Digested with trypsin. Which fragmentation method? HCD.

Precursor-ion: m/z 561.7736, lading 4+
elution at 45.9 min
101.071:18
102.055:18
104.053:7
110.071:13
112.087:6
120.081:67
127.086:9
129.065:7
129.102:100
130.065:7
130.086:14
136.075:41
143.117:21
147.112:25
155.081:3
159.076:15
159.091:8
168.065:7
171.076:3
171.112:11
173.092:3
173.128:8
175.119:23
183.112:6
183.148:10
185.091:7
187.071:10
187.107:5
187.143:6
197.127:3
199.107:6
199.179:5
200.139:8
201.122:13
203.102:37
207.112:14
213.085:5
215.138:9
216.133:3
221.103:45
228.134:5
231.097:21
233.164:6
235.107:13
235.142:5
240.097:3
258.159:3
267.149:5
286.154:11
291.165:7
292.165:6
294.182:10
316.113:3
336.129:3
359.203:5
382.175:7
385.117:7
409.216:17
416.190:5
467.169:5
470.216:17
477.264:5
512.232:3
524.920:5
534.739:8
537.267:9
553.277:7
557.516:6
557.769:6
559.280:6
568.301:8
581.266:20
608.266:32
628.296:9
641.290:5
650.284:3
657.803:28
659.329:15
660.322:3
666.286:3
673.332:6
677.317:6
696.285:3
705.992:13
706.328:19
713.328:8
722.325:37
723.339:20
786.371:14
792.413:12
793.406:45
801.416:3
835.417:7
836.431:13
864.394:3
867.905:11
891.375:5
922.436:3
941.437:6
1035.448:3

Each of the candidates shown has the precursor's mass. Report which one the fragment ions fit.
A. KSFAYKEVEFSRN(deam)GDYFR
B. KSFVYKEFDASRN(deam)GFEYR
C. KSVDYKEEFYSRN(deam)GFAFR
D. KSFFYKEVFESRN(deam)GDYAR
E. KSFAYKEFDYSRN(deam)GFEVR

Candidate D. In terms of matched b and y ions, the counts are 5 for A, 5 for B, 3 for C, 16 for D and 4 for E.

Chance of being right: 99%
Ion assignments: {"102.055": "imm E", "112.087": "imm R-NH3", "120.081": "imm F", "136.075": "imm Y", "175.119": "y1", "199.107": "b2-NH3", "216.133": "b2", "382.175": "int(SFF)", "409.216": "y3", "416.190": "int(SRN(deam)G)", "470.216": "y8^2+", "534.739": "y9^2+", "557.516": "precursor-NH3^4+", "557.769": "precursor-NH3^4+ isotope", "581.266": "y5", "608.266": "y10^2+", "657.803": "y11^2+", "673.332": "b5", "696.285": "y6", "705.992": "y17^3+", "706.328": "y17^3+ isotope", "713.328": "y12-H2O^2+", "722.325": "y12^2+", "786.371": "y13^2+", "801.416": "b6", "867.905": "y14^2+", "941.437": "y15^2+"}